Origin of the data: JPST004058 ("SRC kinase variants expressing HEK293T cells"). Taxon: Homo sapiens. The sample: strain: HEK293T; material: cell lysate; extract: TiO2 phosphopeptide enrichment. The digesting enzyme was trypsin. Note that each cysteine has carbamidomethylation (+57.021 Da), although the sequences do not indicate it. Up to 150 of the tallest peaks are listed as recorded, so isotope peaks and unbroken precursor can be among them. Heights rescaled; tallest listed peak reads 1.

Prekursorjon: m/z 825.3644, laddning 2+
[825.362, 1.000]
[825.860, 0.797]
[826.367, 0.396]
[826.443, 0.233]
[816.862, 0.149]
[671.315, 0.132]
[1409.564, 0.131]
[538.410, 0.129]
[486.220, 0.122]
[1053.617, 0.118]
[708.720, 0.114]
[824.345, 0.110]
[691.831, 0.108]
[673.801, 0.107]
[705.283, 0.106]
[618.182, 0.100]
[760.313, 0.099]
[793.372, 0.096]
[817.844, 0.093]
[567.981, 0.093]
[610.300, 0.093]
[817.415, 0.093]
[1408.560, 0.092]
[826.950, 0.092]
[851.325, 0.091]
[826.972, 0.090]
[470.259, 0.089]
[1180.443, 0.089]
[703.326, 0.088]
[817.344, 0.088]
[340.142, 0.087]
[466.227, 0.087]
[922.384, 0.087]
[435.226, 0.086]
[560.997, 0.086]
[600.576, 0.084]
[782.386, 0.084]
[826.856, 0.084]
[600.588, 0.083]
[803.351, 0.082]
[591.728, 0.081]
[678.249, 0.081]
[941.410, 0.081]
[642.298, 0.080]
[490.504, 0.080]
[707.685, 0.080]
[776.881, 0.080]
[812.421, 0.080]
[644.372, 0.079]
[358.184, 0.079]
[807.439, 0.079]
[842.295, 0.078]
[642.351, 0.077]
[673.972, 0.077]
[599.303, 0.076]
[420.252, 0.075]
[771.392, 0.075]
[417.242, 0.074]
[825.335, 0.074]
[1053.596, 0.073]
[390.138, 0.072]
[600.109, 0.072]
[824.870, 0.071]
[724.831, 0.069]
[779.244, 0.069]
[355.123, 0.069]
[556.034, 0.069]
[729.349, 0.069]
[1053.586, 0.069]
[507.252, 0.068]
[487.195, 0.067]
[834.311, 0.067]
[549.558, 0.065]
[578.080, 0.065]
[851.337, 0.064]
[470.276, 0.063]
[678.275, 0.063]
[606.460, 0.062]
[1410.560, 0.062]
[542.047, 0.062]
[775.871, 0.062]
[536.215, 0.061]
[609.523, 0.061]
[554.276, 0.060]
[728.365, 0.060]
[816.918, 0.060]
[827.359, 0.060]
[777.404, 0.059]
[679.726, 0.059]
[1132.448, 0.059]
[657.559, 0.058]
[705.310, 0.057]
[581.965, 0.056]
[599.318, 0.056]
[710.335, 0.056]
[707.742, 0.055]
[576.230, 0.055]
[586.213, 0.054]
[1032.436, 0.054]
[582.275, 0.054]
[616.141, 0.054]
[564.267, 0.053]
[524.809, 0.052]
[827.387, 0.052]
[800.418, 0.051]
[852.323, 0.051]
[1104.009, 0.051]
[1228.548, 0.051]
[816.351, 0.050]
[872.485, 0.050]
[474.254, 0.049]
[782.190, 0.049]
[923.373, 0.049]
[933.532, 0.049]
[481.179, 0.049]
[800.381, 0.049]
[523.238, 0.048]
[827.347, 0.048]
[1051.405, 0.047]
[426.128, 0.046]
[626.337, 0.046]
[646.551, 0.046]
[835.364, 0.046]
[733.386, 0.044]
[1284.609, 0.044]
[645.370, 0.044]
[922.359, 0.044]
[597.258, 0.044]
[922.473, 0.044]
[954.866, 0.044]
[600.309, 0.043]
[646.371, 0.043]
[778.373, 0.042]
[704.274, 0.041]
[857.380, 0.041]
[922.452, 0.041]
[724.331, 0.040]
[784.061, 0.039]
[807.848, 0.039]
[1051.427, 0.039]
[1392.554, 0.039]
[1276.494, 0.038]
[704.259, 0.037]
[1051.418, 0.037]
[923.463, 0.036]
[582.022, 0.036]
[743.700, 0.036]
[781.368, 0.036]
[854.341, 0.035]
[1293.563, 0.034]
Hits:
- LQDLEEAFENAY(ph)K | probable
Formula: C70H105N16O28P
Mass error: +7.3 ppm
Matched intensity: 11%
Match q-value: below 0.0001
Organism: Homo sapiens
Measured neutral mass: 1648.714 Da
Order not shown by the fragments: L1-Q2, D3-L4, E9-A11, Y12-K13
What each peak is:
390.138 → y2
704.259 → y5
851.337 → y6
922.384 → y7
1051.405 → y8
1180.443 → y9
1408.560 → y11
470.259 → b4
599.303 → b5
834.311 → y6-NH3
1276.494 → y10-NH3
760.313 → y12-NH3²⁺
340.142 → b3-NH3
582.275 → b5-NH3
710.335 → b6-H2O
781.368 → b7-H2O
816.351 → p-H2O²⁺
600.309 → b5 iso1
1409.564 → y11 iso1
1410.560 → y11 iso2